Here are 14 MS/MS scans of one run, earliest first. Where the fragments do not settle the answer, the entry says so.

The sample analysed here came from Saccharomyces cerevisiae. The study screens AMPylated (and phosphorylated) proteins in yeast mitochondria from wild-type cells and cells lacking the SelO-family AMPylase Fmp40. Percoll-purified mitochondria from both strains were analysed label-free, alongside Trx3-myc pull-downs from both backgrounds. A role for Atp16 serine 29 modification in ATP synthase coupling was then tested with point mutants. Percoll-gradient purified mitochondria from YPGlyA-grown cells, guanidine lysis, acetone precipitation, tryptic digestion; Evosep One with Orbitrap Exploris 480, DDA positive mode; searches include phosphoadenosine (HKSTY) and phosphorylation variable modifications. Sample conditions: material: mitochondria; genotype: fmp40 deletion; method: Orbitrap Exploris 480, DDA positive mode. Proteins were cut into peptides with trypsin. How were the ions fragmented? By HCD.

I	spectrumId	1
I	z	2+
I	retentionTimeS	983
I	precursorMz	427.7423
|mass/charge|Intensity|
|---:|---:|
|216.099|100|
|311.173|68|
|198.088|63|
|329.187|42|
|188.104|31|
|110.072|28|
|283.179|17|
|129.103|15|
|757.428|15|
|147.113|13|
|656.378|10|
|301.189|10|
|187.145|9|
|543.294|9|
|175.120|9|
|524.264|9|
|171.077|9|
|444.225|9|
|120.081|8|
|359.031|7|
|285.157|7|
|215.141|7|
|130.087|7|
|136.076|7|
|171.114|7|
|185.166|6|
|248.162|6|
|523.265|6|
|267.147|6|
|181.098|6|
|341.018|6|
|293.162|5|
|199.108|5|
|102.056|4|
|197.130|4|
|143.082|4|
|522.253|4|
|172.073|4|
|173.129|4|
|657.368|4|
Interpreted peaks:
| m/z | ion |
|---|---|
| 171.114 | a2+ |
| 175.120 | y1+ |
| 181.098 | b2-H2O+ |
| 199.108 | b2+ |
| 444.225 | y4+ |
| 543.294 | y5+ |
| 656.378 | y6+ |
| 757.428 | y7+ |
Putative peptide: PTLVN[Deamidated]GPR
Confidence: 90%
Alternative assignments: none

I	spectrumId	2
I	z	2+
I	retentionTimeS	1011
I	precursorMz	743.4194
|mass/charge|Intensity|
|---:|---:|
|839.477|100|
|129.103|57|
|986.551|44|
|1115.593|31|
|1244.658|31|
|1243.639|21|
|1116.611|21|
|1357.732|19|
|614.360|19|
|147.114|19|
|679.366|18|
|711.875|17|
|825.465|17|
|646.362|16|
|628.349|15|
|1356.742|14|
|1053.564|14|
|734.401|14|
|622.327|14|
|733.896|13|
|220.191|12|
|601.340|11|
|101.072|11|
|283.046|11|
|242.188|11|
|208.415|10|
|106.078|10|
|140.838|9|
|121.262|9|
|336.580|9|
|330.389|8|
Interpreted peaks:
| m/z | ion |
|---|---|
| 101.072 | Imm-Q |
| 129.103 | y1-H2O+ |
| 147.114 | y1+ |
| 242.188 | b2+ |
| 614.360 | y5+ |
| 622.327 | y10++ |
| 628.349 | b5-H2O+ |
| 646.362 | b5+ |
| 734.401 | prec-NH3++ |
| 839.477 | y7+ |
| 986.551 | y8+ |
| 1115.593 | y9+ |
| 1243.639 | y10+ |
| 1356.742 | y11+ |
Putative peptide: KLQEFPQPVRDK isolated at M+1
Confidence: 99%
Alternative assignments: none

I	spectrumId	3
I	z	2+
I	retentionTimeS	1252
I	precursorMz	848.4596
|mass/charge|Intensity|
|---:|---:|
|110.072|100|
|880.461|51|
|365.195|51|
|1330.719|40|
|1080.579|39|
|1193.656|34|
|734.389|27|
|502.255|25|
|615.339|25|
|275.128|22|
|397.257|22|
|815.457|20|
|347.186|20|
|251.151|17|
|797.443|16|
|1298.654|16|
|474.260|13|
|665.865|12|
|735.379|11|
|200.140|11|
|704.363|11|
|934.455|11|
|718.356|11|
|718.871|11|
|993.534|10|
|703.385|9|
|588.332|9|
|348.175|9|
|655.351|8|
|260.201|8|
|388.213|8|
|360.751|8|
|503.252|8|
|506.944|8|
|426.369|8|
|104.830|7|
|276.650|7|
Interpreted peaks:
| m/z | ion |
|---|---|
| 110.072 | Imm-H |
| 200.140 | a2+ |
| 251.151 | internal LH |
| 260.201 | y2+ |
| 275.128 | internal HH |
| 347.186 | b3-H2O+ |
| 365.195 | b3+ |
| 388.213 | internal LHH |
| 397.257 | y3+ |
| 474.260 | a4+ |
| 502.255 | b4+ |
| 588.332 | y10-H2O++ |
| 615.339 | b5+ |
| 655.351 | y5+ |
| 665.865 | y11++ |
| 718.356 | b12++ |
| 734.389 | y12++ |
| 797.443 | b7-H2O+ |
| 815.457 | b7+ |
| 880.461 | y7+ |
| 993.534 | y8+ |
| 1080.579 | y9+ |
| 1193.656 | y10+ |
| 1298.654 | b11+ |
| 1330.719 | y11+ |
Putative peptide: NLHHLSLPQEEHLK isolated at M+1
Confidence: 99%
Alternative assignments: none

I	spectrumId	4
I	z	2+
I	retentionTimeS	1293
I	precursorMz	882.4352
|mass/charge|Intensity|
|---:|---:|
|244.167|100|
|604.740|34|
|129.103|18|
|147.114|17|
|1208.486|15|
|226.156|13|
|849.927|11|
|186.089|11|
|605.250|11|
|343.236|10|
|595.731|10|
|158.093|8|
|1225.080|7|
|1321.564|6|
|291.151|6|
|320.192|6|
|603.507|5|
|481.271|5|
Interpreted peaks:
| m/z | ion |
|---|---|
| 129.103 | y1-H2O+ |
| 147.114 | y1+ |
| 158.093 | a2+ |
| 186.089 | b2+ |
| 226.156 | y2-H2O+ |
| 244.167 | y2+ |
| 343.236 | y3+ |
| 595.731 | b11-H2O++ |
| 604.740 | b11++ |
| 1208.486 | b11+ |
| 1321.564 | b12+ |
Putative peptide: NATGM[Oxidation]KEDETDIVVPK isolated at M+1
Confidence: 90%
Alternative assignments: none

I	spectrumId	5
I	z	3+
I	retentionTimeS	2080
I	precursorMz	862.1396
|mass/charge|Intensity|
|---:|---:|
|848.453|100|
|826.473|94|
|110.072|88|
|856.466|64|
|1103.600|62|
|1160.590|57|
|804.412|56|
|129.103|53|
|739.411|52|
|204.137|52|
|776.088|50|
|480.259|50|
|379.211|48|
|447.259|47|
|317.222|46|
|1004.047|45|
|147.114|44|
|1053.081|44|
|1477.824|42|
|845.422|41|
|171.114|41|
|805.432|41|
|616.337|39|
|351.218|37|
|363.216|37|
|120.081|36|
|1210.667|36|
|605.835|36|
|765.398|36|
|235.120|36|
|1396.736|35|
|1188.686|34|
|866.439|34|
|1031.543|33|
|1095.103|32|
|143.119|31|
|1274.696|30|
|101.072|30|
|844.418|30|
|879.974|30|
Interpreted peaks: none made
Putative peptide: not identified

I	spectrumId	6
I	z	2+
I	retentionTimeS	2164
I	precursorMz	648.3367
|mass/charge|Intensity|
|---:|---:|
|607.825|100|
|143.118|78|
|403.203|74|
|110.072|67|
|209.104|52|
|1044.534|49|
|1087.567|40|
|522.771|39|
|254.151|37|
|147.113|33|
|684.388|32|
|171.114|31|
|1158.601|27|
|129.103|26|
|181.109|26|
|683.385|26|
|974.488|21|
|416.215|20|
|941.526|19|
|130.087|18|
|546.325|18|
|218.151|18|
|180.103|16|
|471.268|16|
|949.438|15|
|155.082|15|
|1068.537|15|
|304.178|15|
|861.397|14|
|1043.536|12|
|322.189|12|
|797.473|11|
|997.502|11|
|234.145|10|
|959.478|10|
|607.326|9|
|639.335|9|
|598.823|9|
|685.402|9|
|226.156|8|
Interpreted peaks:
| m/z | ion |
|---|---|
| 110.072 | Imm-H |
| 129.103 | y1-H2O+ |
| 130.087 | y1-NH3+ |
| 147.113 | y1+ |
| 181.109 | a2+ |
| 209.104 | b2+ |
| 234.145 | y2+ |
| 304.178 | b3-H2O+ |
| 322.189 | b3+ |
| 639.335 | prec-H2O++ |
| 861.397 | y7+ |
| 949.438 | b8+ |
| 974.488 | y8+ |
| 1087.567 | y9+ |
| 1158.601 | y10+ |
Putative peptide: HALIVYDDLSK + a sodium ion in place of a proton (+21.982 Da) (site open)
Confidence: 90%
Alternative assignments: none

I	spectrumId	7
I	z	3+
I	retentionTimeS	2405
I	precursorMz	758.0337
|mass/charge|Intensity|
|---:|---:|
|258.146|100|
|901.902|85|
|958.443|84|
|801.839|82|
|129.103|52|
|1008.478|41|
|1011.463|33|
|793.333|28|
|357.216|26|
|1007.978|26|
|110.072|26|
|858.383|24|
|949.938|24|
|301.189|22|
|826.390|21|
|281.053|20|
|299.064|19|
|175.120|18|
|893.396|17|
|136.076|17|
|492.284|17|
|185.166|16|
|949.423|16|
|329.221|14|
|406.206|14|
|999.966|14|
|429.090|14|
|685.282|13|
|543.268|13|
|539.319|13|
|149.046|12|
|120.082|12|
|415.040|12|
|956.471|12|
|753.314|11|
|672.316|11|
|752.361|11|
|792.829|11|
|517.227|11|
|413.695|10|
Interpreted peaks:
| m/z | ion |
|---|---|
| 110.072 | Imm-H |
| 136.076 | Imm-Y |
| 175.120 | y1+ |
| 258.146 | b3+ |
| 329.221 | a4+ |
| 357.216 | b4+ |
| 406.206 | y4+ |
| 413.695 | y8++ |
| 539.319 | b6-H2O+ |
| 543.268 | y5+ |
| 672.316 | y6+ |
| 752.361 | b15++ |
| 753.314 | y14++ |
| 792.829 | y15-H2O++ |
| 793.333 | y15-NH3++ |
| 801.839 | y15++ |
| 826.390 | y8+ |
| 858.383 | y16++ |
| 893.396 | y17-NH3++ |
| 901.902 | y17++ |
| 949.423 | y18-H2O++ |
| 949.938 | y18-NH3++ |
| 958.443 | y18++ |
| 1007.978 | y19++ |
| 1008.478 | y19++ 13C |
| 1011.463 | y10+ |
Putative peptide: SGLVLSLPHGYDGQGPEHSSGR with a sodium ion in place of a proton (+21.982 Da) (unlocalised)
Confidence: 90%
Alternative assignments: none

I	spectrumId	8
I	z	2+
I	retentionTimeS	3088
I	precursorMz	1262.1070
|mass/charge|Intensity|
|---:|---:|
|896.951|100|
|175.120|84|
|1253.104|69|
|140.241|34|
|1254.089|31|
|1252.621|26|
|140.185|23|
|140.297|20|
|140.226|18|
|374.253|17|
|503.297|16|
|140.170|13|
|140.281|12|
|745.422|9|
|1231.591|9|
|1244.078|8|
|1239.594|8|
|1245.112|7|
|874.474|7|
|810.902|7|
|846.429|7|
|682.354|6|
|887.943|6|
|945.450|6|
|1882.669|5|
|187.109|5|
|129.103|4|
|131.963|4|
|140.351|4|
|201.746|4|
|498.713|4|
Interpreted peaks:
| m/z | ion |
|---|---|
| 175.120 | y1+ |
| 187.109 | b2+ |
| 374.253 | y3+ |
| 503.297 | y4+ |
| 682.354 | y11++ |
| 745.422 | y6+ |
| 810.902 | y13++ |
| 846.429 | y14++ |
| 874.474 | y7+ |
| 887.943 | y15-H2O++ |
| 896.951 | y15++ |
| 945.450 | y16-H2O++ |
| 1252.621 | prec-H2O++ |
| 1253.104 | prec-NH3++ |
Putative peptide: SVQGWGDTAQEFGREELEEAKR isolated at M+1
Confidence: 90%
Alternative assignments: none

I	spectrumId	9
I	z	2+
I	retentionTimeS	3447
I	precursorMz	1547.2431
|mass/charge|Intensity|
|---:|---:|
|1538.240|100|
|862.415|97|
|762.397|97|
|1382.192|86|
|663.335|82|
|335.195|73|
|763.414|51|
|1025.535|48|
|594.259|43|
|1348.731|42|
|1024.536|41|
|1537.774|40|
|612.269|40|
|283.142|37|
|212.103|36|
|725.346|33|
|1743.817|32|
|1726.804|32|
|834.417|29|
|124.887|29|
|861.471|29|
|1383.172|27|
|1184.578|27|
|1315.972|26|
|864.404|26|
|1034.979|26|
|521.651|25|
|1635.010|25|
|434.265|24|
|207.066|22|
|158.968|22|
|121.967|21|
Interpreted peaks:
| m/z | ion |
|---|---|
| 212.103 | internal PN |
| 283.142 | internal PNA |
| 335.195 | y3+ |
| 434.265 | y4+ |
| 594.259 | b6-H2O+ |
| 612.269 | b6+ |
| 663.335 | y6+ |
| 725.346 | b7+ |
| 762.397 | y7+ |
| 834.417 | a8+ |
| 861.471 | y8+ |
| 862.415 | b8+ |
| 1024.536 | y9+ |
| 1025.535 | y9+ 13C |
| 1034.979 | b19++ |
| 1184.578 | y21++ |
| 1348.731 | y12+ |
| 1382.192 | y25++ |
| 1538.240 | prec-NH3++ |
Putative peptide: EAEPNAIHPFSDN[Deamidated]YASPNIYVVNDVTSK isolated at M+1
Confidence: 75%
Alternative assignments: EAEPNAIHPFSDNYASPNIYVVNDVTSK isolated at M+2, probability 10%

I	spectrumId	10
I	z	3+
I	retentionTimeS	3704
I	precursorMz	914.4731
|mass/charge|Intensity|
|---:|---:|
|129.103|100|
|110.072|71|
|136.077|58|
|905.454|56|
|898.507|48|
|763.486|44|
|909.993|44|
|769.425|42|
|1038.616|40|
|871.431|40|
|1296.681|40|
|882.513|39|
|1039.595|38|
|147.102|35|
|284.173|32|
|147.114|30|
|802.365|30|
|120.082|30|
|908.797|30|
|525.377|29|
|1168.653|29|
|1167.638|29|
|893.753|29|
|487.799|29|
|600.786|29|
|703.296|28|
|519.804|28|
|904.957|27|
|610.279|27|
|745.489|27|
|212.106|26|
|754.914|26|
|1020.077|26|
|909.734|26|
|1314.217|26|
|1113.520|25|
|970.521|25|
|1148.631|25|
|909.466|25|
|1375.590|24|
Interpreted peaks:
| m/z | ion |
|---|---|
| 110.072 | Imm-H |
| 129.103 | y1-H2O+ |
| 147.114 | y1+ |
| 284.173 | y2+ |
| 519.804 | y9++ |
| 600.786 | b11-H2O++ |
| 703.296 | b6+ |
| 769.425 | y6+ |
| 802.365 | b7+ |
| 871.431 | b16-H2O++ |
| 882.513 | y7+ |
| 1038.616 | y9+ |
| 1113.520 | b10-H2O+ |
| 1167.638 | y10+ |
| 1296.681 | y11+ |
Putative peptide: EDNSKEVTLDSLLEEGVLDKEIHK isolated at M+1
Confidence: 90%
Alternative assignments: none

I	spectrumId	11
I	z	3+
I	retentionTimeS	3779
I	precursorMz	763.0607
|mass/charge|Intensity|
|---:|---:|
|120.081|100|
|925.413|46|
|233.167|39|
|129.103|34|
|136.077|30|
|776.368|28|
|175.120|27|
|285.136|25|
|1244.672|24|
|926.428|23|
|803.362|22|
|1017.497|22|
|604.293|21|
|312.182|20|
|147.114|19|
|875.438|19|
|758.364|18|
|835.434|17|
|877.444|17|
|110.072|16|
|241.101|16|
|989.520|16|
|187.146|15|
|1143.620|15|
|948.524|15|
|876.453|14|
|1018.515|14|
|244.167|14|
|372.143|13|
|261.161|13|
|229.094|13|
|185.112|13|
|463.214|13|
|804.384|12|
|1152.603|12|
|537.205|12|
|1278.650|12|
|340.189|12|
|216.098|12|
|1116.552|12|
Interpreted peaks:
| m/z | ion |
|---|---|
| 120.081 | Imm-F |
| 129.103 | y1-H2O+ |
| 136.077 | Imm-Y |
| 147.114 | y1+ |
| 233.167 | a2+ |
| 261.161 | b2+ |
| 604.293 | b5+ |
| 803.362 | y6+ |
| 1017.497 | y8+ |
| 1018.515 | b17-H2O++ |
| 1116.552 | y9+ |
Putative peptide: FIDLDKPDQVVTIYN[Deamidated]QYSK
Confidence: 70%
Alternative assignments: FIDLDKPDQVVTIYNQ[Deamidated]YSK, probability 5%

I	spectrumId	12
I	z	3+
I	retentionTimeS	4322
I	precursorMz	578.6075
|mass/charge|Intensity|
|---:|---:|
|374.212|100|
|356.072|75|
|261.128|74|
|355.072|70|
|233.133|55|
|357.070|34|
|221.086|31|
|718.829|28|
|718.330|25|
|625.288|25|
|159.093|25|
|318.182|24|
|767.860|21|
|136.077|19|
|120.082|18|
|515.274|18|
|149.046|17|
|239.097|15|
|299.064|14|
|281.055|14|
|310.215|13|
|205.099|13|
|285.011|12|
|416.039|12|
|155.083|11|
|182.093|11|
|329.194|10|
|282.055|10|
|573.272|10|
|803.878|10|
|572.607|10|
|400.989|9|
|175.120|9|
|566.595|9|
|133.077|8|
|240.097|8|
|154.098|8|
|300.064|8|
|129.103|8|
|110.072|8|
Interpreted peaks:
| m/z | ion |
|---|---|
| 136.077 | Imm-Y |
| 159.093 | Imm-W |
| 175.120 | y1+ |
| 182.093 | b2-H2O+ |
| 329.194 | y3+ |
| 515.274 | y4+ |
| 572.607 | prec-H2O+++ |
| 625.288 | y10++ |
| 718.330 | y11++ |
| 718.829 | y11++ 13C |
| 767.860 | y12++ |
Putative peptide: QAVWYISYGEWGPR with a sodium ion in place of a proton (+21.982 Da); the site is not settled
Confidence: 40%
Alternative assignments: none

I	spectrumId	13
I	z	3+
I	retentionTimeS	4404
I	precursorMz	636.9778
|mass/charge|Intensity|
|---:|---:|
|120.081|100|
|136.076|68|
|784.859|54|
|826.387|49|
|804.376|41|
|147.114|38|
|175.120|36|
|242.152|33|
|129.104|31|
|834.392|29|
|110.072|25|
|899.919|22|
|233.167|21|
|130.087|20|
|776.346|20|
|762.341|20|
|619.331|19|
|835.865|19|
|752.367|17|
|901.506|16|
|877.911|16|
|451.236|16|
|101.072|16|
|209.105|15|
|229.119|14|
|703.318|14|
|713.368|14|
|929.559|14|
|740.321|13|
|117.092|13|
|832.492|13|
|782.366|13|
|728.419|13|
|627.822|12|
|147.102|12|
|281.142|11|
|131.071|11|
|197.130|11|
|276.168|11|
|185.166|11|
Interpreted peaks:
| m/z | ion |
|---|---|
| 101.072 | a2+ |
| 120.081 | Imm-F |
| 136.076 | Imm-Y |
| 175.120 | y1+ |
| 242.152 | b3+ |
| 451.236 | y3+ |
| 713.368 | y5+ |
| 776.346 | y13-NH3++ |
| 784.859 | y13++ |
| 834.392 | y14++ |
Putative peptide: GALVYVEADAANYVFER + a sodium ion in place of a proton (+21.982 Da) (site open)
Confidence: 40%
Alternative assignments: none

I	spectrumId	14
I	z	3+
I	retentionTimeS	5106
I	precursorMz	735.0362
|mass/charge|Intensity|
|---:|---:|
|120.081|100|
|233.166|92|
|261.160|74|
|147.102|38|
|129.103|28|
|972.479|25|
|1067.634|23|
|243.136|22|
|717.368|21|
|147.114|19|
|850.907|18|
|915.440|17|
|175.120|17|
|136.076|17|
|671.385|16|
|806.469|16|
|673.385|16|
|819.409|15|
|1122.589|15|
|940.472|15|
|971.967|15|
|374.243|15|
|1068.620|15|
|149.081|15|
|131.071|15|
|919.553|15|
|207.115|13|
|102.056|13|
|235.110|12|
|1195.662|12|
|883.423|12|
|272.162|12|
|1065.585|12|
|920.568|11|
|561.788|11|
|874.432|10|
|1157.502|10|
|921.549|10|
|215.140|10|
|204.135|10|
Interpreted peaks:
| m/z | ion |
|---|---|
| 102.056 | Imm-E |
| 120.081 | Imm-F |
| 129.103 | y1-H2O+ |
| 147.114 | y1+ |
| 204.135 | y2+ |
| 233.166 | a2+ |
| 243.136 | y5-H2O++ |
| 261.160 | b2+ |
| 374.243 | b3+ |
| 673.385 | y7+ |
| 850.907 | y16++ |
| 883.423 | y17-CH4SO++ |
| 915.440 | y17++ |
| 971.967 | y18++ |
| 1157.502 | b10+ |
Putative peptide: LFLEDETTEGIIM[Oxidation]LGEIGGK plus a sodium ion in place of a proton (+21.982 Da), site not determined
Confidence: 40%
Alternative assignments: none